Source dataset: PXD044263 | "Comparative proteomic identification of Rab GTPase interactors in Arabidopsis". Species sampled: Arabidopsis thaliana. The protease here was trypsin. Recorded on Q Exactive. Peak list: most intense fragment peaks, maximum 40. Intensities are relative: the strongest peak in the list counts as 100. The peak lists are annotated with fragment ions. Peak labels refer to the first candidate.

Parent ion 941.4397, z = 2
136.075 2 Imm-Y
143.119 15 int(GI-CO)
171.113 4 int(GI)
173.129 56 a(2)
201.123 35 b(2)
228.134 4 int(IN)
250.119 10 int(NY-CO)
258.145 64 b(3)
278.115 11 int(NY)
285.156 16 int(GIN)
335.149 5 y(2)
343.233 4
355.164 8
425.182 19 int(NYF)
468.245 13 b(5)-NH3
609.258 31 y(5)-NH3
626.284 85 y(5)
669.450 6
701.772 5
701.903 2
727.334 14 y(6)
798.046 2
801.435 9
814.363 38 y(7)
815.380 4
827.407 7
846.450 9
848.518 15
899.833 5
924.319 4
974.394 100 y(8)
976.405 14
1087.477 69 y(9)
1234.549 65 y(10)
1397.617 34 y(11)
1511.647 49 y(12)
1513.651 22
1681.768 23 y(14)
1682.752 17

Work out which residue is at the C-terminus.
Arginine (R)

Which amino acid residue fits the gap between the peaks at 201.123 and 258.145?
Observed difference: 57.022. Matching residue: glycine (G). Residue mass: 57.021.

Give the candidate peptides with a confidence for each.
#1 TVGINYFIC(cam)STPGHC(cam)R (high)